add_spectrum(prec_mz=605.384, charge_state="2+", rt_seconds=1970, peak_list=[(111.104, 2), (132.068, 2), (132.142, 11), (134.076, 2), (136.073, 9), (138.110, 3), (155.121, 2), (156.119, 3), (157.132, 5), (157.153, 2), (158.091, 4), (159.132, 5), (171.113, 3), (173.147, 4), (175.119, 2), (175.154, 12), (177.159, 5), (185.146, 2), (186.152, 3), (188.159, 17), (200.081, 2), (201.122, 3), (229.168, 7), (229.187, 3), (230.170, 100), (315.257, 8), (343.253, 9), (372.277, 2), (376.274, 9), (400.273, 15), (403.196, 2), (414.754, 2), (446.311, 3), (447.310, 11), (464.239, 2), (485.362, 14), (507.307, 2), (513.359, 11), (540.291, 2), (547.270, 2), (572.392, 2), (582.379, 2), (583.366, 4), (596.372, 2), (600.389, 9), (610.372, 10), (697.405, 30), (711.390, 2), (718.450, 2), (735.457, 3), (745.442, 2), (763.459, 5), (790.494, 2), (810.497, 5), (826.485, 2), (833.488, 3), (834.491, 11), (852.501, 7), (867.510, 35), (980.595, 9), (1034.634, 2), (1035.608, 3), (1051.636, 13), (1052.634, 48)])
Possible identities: {"(+229.16)-IGLSYAK(+229.16)": 0.99}
Modifications: a TMT 6/10/11-plex tag on the N-terminus and a TMT 6/10/11-plex tag on K7; Monoisotopic mass: 1208.7535 Da; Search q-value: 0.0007; Source protein: Pyruvate kinase (HaLaN_06265, A0A699YWI6); Observed mass: 1208.753 Da; Order taken from the database: none
What each peak is:
376.274,y1
447.310,y2
610.372,y3
697.405,y4
810.497,y5
867.510,y6
343.253,b1
400.273,b2
513.359,b3
600.389,b4
763.459,b5
834.491,b6
582.379,b4-18
745.442,b5-18
315.257,a1
372.277,a2
485.362,a3
572.392,a4
735.457,a5
596.372,precursor-18(2+)
136.073,imm(Y)
230.170,cleaved tag

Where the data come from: Proteolytic enzyme: trypsin.